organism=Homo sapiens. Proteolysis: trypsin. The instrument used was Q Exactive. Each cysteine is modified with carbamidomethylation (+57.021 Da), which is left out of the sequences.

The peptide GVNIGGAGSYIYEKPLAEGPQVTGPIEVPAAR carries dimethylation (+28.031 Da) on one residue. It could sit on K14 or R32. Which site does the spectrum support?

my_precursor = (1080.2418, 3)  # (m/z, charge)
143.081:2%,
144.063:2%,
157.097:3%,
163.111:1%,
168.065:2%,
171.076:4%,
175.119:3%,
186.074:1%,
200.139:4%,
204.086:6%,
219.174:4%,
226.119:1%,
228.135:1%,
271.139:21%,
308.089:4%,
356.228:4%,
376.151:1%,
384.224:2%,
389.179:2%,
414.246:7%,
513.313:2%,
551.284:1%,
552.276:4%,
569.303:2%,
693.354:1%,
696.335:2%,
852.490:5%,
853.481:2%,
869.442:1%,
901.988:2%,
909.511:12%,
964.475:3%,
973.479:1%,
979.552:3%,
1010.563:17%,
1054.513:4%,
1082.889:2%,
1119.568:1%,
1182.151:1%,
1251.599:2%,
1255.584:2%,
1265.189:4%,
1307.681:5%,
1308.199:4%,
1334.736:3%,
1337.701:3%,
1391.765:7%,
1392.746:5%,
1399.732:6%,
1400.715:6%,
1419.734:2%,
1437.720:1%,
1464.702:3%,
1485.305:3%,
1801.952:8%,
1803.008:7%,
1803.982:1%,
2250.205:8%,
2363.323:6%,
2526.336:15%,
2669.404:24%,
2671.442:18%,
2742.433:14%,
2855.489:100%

The modified residue is K14: GVNIGGAGSYIYEK(+28.03)PLAEGPQVTGPIEVPAAR. Putting the modification on K14 matches y9 at 909.511, y10 at 1010.563 and y18 at 1801.952; putting it on R32 does not.

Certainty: probable
Matched peaks: 175.119 is y1 | 414.246 is y4 | 513.313 is y5 | 852.490 is y8 | 909.511 is y9 | 1010.563 is y10 | 1334.736 is y13 | 1391.765 is y14 | 1801.952 is y18 | 979.552 is y19 2+ | 2250.205 is y21 | 1182.151 is y22 2+ | 2526.336 is y23 | 1399.732 is y27 2+ | 2855.489 is y28 | 157.097 is b2 | 271.139 is b3 | 384.224 is b4 | 569.303 is b7 | 1437.720 is b14 | 551.284 is b7-H2O | 552.276 is b7-NH3 | 696.335 is b9-NH3 | 1419.734 is b14-H2O | 356.228 is a4 | 143.081 is int(AA) | 200.139 is int(NI-CO) | 226.119 is int(PQ) | 228.135 is int(NI)